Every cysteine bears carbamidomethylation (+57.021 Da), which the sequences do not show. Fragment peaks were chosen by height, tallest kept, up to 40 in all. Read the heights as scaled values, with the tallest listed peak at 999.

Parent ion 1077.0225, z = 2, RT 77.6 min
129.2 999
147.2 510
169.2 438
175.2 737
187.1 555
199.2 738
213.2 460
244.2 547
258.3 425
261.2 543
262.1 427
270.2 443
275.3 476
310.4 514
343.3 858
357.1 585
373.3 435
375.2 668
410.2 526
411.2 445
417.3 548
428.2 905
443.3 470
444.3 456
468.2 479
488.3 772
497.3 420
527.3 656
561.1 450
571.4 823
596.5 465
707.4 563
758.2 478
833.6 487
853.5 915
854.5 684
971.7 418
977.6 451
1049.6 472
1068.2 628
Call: DAGVM(ox)AASWAQYQAQDALIK
Assignment confidence: fairly confident
Elemental formula: C94H145N25O31S | Calculated monoisotopic mass: 2152.0259 Da | Mass error: +2.1 ppm | Matched intensity: 24% | Bond coverage: 6 of 19 | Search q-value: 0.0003 | Residues the ladder does not order: D1-A2, M5-Q11, Y12-A17
Ions assigned:
129.2	y1-H2O
343.3	b4
1068.2	precursor-H2O^2
187.1	b2
244.2	b3
147.2	y1
1049.6	y9
169.2	b2-H2O
373.3	y3

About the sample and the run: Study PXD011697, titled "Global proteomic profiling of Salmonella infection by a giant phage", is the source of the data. The analysed material came from Salmonella phage SPN3US. Sample details: material: cells; medium: M9CA medium with glucose. Proteins were subjected to digestion with trypsin. The mass spectrometer used for acquisition was Orbitrap Fusion Lumos. Fragment m/z values are accurate only to about 0.5.